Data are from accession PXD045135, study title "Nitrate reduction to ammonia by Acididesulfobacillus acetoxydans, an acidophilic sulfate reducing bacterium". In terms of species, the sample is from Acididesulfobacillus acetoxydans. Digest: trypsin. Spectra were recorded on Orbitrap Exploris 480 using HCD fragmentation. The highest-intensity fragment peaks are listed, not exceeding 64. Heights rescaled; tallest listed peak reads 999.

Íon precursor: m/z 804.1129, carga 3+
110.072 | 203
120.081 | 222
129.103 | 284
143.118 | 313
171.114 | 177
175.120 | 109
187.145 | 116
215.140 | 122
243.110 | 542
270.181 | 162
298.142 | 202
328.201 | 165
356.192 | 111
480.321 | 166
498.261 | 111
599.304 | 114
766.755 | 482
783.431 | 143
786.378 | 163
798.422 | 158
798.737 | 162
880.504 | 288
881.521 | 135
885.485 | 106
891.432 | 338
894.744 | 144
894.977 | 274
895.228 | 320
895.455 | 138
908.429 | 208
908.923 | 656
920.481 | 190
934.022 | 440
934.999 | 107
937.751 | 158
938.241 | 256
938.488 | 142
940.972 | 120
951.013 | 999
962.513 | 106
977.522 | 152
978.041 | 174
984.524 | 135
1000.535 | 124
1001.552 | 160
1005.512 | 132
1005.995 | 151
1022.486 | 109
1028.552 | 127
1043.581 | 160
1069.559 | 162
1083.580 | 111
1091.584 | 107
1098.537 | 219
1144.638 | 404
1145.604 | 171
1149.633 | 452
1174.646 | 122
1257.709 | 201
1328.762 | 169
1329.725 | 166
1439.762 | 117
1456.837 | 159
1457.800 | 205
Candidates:
- AGNLTSPEAIQALTYYTDILKK, 0.90
Modified residues: none | Elemental formula: C109H176N26O35 | Theoretical neutral mass: 2409.2791 Da | Precursor error: +15.6 ppm | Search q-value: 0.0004 | Taxon: Acididesulfobacillus acetoxydans | Residues the ladder does not order: A1-N3, E8-Q11, Y16-K22
Fragment annotation:
129.103 y1-H2O
243.110 b3
298.142 internal PEA
328.201 a4
356.192 b4
798.422 p-NH3^3
880.504 y7
885.485 y15^2
934.022 y16^2
977.522 y17^2
1043.581 y8
1144.638 y9
1257.709 y10
1328.762 y11
1439.762 y12-NH3